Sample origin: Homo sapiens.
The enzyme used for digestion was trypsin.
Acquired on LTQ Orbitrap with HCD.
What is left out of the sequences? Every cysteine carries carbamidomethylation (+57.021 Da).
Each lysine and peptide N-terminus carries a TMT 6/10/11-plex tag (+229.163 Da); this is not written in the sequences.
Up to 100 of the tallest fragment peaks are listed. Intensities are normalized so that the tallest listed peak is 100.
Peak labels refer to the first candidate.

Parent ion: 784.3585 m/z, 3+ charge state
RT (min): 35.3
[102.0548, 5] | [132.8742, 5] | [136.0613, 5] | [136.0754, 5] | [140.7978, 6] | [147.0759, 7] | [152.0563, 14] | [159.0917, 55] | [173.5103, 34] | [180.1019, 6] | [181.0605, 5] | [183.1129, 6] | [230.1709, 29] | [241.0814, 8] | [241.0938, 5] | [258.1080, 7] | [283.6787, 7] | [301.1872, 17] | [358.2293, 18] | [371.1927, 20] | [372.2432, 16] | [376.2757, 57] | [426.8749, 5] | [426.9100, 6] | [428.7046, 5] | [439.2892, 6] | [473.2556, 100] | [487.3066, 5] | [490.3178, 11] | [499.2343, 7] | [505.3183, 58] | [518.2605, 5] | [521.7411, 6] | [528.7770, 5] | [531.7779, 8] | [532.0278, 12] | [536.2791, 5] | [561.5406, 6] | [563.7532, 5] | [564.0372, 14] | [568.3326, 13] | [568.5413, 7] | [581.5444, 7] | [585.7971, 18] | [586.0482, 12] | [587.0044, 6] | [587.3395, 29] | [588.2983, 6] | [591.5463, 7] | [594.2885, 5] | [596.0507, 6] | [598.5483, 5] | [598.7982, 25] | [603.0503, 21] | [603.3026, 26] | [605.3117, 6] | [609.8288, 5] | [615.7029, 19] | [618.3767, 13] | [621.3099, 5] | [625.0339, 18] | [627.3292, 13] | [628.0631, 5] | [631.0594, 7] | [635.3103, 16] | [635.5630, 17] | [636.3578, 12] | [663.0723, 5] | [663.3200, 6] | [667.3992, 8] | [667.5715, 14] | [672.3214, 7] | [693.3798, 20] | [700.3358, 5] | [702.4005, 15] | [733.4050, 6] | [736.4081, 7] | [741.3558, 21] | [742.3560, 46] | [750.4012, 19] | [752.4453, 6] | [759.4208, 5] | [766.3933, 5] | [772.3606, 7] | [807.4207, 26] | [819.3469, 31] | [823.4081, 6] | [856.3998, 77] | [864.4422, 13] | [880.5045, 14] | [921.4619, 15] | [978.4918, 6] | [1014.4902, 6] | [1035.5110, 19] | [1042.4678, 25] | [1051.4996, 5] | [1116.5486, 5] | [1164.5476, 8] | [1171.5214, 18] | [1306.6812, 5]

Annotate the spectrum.
| m/z | ion |
|---|---|
| 376.28 | y1 +K |
| 505.32 | y2 +E |
| 636.36 | y3 +M |
| 693.38 | y4 +G |
| 750.40 | y5 +G |
| 807.42 | y6 +G |
| 864.44 | y7 +G |
| 921.46 | y8 +G |
| 978.49 | y9 +G |
| 1035.51 | y10 +G |
| 518.26 | y10++ |
| 1164.55 | y11 +E |
| 358.23 | b1 +Q |
| 473.26 | b2 +D |
| 627.33 | b4 +PG |
| 742.36 | b5 +D |
| 856.40 | b6 +N |
| 487.31 | y2-H2O |
| 102.05 | imm(E) |
| 159.09 | imm(W) |
| 230.17 | cleaved tag |

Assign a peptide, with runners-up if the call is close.
QDPGDNW[Oxidation]EEGGGGGGGMEK
Reliability: secure, 98%
Close rivals: n/a

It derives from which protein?
Protein CDV3 homolog (CDV3, Q9UKY7), residues 118 to 136.

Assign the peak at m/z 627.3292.
Assignment for m/z 627.3292: b4, i.e. the first 4 residues (QDPG), charge 1+.

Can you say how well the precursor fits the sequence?
The m/z should be 784.3585 in theory, so the error is 0.0 ppm.

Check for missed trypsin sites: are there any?
No, none.